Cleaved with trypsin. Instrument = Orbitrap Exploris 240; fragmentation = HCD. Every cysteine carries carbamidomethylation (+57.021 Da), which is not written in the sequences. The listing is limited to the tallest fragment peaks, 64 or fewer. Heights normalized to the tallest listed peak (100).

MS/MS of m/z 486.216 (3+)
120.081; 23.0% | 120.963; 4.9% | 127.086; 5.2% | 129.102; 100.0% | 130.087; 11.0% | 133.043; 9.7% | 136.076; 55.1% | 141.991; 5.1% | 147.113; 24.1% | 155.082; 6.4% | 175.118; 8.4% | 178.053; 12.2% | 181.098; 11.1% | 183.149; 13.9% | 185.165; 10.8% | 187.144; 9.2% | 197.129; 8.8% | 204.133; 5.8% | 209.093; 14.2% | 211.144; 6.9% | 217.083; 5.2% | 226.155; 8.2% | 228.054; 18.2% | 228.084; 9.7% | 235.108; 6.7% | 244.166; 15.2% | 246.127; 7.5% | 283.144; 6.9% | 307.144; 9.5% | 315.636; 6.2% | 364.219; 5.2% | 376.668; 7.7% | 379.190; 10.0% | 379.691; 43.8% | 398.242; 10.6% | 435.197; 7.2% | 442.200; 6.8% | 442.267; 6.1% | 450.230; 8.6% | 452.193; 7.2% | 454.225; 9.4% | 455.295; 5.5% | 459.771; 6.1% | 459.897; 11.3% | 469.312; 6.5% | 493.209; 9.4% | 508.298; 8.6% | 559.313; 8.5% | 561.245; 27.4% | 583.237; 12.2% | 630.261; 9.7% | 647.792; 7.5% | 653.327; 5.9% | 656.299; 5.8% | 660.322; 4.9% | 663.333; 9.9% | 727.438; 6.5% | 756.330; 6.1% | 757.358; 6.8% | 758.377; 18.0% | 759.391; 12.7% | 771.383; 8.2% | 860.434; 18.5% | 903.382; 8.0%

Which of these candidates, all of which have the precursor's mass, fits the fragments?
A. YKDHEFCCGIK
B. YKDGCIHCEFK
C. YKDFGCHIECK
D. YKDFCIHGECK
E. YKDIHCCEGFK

Final answer: D, YKDFCIHGECK.

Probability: 0.99
Assigned peaks: 120.08 -> immonium F; 129.10 -> y1-H2O; 130.09 -> y1-NH3; 133.04 -> immonium C(cam); 136.08 -> immonium Y; 147.11 -> y1; 307.14 -> y2; 315.64 -> y5(2+); 379.19 -> a3; 452.19 -> y7(2+); 493.21 -> y4; 583.24 -> y9(2+); 630.26 -> y5; 903.38 -> y7